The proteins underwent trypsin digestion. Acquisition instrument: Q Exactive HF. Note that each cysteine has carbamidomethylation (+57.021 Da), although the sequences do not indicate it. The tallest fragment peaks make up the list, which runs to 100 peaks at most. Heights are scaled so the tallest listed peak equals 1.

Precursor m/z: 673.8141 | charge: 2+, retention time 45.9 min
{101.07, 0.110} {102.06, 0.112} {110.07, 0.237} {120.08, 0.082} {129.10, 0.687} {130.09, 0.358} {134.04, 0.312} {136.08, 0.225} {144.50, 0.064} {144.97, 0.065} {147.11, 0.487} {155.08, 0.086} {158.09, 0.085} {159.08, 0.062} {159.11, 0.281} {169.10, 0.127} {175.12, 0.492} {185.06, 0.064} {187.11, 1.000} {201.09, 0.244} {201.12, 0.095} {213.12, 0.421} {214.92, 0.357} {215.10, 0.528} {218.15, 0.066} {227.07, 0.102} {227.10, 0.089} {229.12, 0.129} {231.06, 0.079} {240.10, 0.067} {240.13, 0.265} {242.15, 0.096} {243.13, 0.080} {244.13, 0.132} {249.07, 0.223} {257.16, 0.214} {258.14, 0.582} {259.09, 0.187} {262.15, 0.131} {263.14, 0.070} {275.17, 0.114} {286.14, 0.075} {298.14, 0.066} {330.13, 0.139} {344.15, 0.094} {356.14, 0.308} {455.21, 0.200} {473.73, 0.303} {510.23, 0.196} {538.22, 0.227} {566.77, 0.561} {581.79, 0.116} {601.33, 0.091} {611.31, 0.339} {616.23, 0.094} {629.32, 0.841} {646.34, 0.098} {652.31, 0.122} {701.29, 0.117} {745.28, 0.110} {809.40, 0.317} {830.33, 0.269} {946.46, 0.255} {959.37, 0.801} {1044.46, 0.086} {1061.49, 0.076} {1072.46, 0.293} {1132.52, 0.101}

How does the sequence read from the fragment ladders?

Converting the precursor at m/z 673.8141 (2+) to neutral mass gives 1345.614 Da.

From a start of water plus a proton (19.018), the y ions read from the C-terminal end:
y1 147.11: +128.09 = K
y2 275.17: +128.06 = Q
y(n) 646.34: +371.17 = a stretch of undetermined residues
y(n) 809.40: +163.06 = Y
y(n) 946.46: +137.06 = H
y(n) 1061.49: +115.03 = D
y(n) 1132.52: +71.03 = A
From the last y ion to the whole peptide (MH+): 214.10 = a gap that may be D + V (this step gives no order)

b series, reading in from the N-terminus, initial value a proton (1.007):
b2 215.10: +214.09 = a gap that may be D + V (this step gives no order)
b3 286.14: +71.04 = A
b5 538.22: +252.08 = a gap that may be D + H (this step gives no order)
b6 701.29: +163.07 = Y
b7 830.33: +129.04 = E
b8 959.37: +129.04 = E
b9 1072.46: +113.09 = L/I
What remains between the final b ion and the whole peptide (MH+, less water)? 256.15 = a gap that may be K + Q (this step gives no order)

Reading, N- to C-terminus: {214.09}ADHYEELQK (unresolved stretches are given as masses). L stands for leucine or isoleucine, which have the same mass.

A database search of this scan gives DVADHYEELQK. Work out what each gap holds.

214.09: DV, 214.095 by calculation
Calculated mass 1345.615 Da; observed 1345.614 Da.

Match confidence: 0.99
Peaks accounted for: 101.07 -> imm(Q) | 102.06 -> imm(E) | 110.07 -> imm(H) | 129.10 -> y1-H2O | 130.09 -> y1-NH3 | 136.08 -> imm(Y) | 147.11 -> y1 | 187.11 -> a2 | 215.10 -> b2 | 242.15 -> internal LQ | 243.13 -> internal EL | 257.16 -> y2-H2O | 258.14 -> a3 | 259.09 -> internal EE | 275.17 -> y2 | 286.14 -> b3 | 473.73 -> y7++ | 510.23 -> a5 | 538.22 -> b5 | 566.77 -> y9++ | 646.34 -> y5 | 701.29 -> b6 | 809.40 -> y6 | 830.33 -> b7 | 946.46 -> y7 | 959.37 -> b8 | 1044.46 -> y8-NH3 | 1061.49 -> y8 | 1072.46 -> b9 | 1132.52 -> y9